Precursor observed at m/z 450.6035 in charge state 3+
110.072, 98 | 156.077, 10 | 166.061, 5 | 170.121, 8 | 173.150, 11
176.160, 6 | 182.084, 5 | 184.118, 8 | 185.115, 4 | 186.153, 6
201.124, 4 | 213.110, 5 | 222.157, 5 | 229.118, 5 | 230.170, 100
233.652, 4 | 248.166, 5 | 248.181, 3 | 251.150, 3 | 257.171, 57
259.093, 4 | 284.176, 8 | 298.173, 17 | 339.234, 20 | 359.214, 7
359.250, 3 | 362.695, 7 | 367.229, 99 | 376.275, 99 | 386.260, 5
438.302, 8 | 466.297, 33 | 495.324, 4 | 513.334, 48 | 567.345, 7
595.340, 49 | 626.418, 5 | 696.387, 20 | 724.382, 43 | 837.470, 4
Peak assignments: 230.170 whole tag | 376.275 y1 | 367.229 b1 | 110.072 H immonium | 257.171 y2++ | 595.340 b3 | 513.334 y2 | 724.382 b4 | 466.297 b2 | 696.387 a4 | 339.234 a1 | 298.173 b3++ | 438.302 a2 | 184.118 b1++ | 362.695 b4++ | 567.345 a3 | 626.418 y3 | 229.118 internal-VE | 495.324 y2-H2O | 233.652 b2++ | 837.470 b5 | 259.093 internal-EE | 201.124 internal-VE-CO | 359.250 y1-NH3 | 251.150 internal-IH
Candidates:
1. (+229.16)-HVEEIHK(+229.16) 99%
Elemental formula: C55[13C]8H102N14[15N]2O16
Precursor mass error: +1.3 ppm
Order not fixed by the main ion series: none

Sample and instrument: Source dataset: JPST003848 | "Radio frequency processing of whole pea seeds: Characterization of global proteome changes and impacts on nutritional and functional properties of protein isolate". Source species: Lathyrus oleraceus subsp. oleraceus. Recorded for this sample: material: seed protein isolate. The digest was prepared with trypsin. The measurements used Q Exactive as the mass spectrometer and HCD for fragmentation.